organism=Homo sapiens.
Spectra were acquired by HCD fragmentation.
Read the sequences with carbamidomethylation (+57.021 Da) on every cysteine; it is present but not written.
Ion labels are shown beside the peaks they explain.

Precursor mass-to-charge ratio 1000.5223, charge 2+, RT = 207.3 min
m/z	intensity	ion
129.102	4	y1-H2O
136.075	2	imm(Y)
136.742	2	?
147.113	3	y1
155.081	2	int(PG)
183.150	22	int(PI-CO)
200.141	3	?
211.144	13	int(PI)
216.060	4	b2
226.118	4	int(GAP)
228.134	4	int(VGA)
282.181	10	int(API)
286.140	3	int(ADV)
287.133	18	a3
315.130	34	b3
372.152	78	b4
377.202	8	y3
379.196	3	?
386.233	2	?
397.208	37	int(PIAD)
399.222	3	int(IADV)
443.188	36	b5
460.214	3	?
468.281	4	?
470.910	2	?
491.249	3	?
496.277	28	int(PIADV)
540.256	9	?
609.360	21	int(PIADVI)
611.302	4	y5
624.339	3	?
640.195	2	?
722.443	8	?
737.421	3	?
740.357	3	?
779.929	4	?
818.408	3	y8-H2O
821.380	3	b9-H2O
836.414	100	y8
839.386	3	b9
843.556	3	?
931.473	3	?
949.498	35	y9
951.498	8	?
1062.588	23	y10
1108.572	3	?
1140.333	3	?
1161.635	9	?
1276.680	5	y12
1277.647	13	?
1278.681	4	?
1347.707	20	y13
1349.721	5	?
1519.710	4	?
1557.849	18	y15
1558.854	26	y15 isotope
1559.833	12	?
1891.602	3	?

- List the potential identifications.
  [Carbamyl]-GDVGAPIADVILPGAAYTEK (0.99)

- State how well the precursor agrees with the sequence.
  The m/z should be 1000.5204 in theory, so the error is +1.9 ppm.